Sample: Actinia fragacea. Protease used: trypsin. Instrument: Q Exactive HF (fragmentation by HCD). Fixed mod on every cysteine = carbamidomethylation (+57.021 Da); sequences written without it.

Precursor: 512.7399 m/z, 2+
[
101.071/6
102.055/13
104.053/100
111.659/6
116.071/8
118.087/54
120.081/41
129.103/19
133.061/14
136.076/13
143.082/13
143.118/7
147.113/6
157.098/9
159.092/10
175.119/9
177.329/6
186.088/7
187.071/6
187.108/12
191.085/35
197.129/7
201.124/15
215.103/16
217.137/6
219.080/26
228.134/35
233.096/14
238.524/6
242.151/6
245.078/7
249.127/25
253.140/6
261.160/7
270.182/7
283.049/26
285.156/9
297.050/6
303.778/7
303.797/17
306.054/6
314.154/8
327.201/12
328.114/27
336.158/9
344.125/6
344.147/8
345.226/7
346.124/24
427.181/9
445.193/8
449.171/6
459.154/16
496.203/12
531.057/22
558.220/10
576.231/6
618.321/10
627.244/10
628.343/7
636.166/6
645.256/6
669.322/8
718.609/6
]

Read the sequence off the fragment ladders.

The precursor ion (m/z 512.7399, charge 2+) has a neutral mass of 1023.465 Da.

y series read C-terminus first; origin at water plus a proton (19.018):
y1 118.087: +99.069 = V
y2 249.127: +131.040 = M
y3 336.158: +87.031 = S
Remaining mass between the last y ion and MH+: 688.31 = unidentified residues

In the b series, reading runs from the N-terminus and begins at a proton (1.007):
b2 215.103: +214.096 = a gap consistent with D + V
b3 344.147: +129.044 = E
b4 445.193: +101.046 = T
b5 576.231: +131.038 = M

Given the precursor mass, the b ion at 576.231 and the y ion at 336.158 break bonds that are 113.09 apart: L/I

Reading, N- to C-terminus: [214.096]ETMLSMV (unresolved stretches are given as masses). I and L are not distinguished.

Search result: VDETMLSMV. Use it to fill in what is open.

214.096 = VD (calculated 214.095)
Peptide mass: 1023.462 Da (calculated).

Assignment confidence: 0.99
Annotation:
118.087 → y1
249.127 → y2
336.158 → y3
215.103 → b2
344.147 → b3
445.193 → b4
576.231 → b5
427.181 → b4-H2O
558.220 → b5-H2O
187.108 → a2
328.114 → DET-H2O internal
346.124 → DET internal
102.055 → imm(E)
104.053 → imm(M)